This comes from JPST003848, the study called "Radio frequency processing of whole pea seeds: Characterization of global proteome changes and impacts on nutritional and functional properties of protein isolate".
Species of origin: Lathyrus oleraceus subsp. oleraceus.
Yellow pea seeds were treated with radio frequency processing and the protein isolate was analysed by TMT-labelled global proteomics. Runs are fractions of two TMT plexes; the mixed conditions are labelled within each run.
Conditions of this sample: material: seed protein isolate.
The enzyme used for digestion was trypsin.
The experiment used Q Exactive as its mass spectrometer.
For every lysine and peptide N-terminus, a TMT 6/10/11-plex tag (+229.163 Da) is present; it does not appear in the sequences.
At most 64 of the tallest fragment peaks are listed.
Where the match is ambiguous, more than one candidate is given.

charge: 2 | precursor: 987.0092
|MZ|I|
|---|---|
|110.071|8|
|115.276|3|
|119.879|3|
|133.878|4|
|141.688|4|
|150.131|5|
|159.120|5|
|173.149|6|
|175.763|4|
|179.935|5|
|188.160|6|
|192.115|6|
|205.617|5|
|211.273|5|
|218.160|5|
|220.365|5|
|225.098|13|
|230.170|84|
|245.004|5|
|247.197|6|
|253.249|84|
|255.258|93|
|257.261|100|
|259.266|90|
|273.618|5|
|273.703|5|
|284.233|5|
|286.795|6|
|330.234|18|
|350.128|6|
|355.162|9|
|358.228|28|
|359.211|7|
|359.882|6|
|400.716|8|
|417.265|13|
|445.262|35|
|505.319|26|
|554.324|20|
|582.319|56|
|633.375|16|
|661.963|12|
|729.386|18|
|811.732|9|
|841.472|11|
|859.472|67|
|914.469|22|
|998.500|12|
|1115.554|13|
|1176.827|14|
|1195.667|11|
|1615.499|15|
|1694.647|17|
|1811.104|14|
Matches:
- QSHFANAEPEQKE (prob. 99%)
Molecular formula: C80[13C]8H135N21[15N]2O28
Monoisotopic mass: 1972.0056 Da
Mass error: -0.9 ppm
Explained intensity: 40%
Bonds covered: 8 of 12
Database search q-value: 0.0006
Taxon: Pisum sativum
Peptide ends: one end was not made by the enzyme
Residues whose order the peaks leave open: A5-N6, A7-E8, P9-E10, K12-E13
Ion assignments: H immonium at 110.071, whole tag at 230.170, a1 at 330.234, internal PEQ at 355.162, b1 at 358.228, a2 at 417.265, b2 at 445.262, y2 at 505.319, a3 at 554.324, b3 at 582.319, y3 at 633.375, b4 at 729.386, y5 at 859.472, b6 at 914.469